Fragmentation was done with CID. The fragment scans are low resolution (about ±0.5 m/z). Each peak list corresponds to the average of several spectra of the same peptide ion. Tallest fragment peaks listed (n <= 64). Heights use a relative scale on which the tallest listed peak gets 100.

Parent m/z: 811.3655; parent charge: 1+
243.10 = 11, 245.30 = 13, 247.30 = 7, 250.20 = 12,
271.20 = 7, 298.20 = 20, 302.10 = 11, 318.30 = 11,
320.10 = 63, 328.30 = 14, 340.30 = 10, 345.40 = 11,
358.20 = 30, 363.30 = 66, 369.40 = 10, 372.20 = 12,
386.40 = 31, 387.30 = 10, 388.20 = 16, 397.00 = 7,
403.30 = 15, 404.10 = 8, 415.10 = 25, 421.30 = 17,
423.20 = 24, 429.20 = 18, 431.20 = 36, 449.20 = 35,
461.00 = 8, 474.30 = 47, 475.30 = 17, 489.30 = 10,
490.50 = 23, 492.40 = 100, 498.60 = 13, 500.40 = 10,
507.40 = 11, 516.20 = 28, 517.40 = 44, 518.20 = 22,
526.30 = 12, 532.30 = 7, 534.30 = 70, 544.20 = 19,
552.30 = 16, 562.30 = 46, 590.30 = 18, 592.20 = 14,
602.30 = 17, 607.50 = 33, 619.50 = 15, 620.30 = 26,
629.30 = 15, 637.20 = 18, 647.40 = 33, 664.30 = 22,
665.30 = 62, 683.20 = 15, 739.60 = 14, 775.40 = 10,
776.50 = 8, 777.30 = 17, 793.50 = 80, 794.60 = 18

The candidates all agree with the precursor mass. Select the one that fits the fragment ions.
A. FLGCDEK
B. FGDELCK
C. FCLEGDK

B fits best. Matched fragment ions of the b and y series: 4 for A, 9 for B and 2 for C.

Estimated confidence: confident
Fragment annotation: y2 +CK (250.20), y3 +L (363.30), y4 +E (492.40), y6 +GD (664.30), b3 +FGD (320.10), b4 +E (449.20), b5 +L (562.30), b6 +C (665.30), y4-H2O (474.30), b4-H2O (431.20), b5-H2O (544.20), a5 (534.30), b6-H2O or y6-NH3 (647.40), y4-H2O iso1 (475.30)